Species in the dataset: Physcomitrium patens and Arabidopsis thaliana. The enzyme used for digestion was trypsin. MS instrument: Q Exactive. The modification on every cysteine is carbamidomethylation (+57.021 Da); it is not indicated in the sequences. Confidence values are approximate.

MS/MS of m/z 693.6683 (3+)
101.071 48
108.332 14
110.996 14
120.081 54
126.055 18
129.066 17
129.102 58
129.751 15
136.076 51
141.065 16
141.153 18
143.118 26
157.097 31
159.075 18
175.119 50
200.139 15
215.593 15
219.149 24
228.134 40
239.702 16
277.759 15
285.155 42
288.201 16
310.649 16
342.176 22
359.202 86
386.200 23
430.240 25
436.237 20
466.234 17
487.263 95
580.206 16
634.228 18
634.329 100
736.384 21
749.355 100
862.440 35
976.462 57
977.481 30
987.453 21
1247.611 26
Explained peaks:
m/z 101.071: imm. Q
m/z 120.081: imm. F
m/z 129.066: GA internal
m/z 129.102: a2
m/z 141.065: TG-H2O internal
m/z 157.097: b2
m/z 159.075: TG internal
m/z 175.119: y1
m/z 200.139: VQ-CO internal
m/z 228.134: VQ internal
m/z 285.155: b3
m/z 342.176: y3-NH3
m/z 359.202: y3
m/z 386.200: TGIN internal
m/z 430.240: y4
m/z 487.263: y5
m/z 634.329: y6
m/z 749.355: y7
m/z 862.440: y8
Leading candidate: GVQCSGSGVTGINLDFGAPSR
Assignment confidence: 0.90
Modified residues: only the fixed ones
Chemical formula: C86H139N27O31S
Calculated monoisotopic mass: 2077.9851 Da
Precursor error: -1.0 ppm
Matched intensity: 64%
Protein match: Leucine-rich repeat-containing N-terminal plant-type domain-containing protein (LOC112273894, A0A7I4CB87)
Neutral mass: 2077.983 Da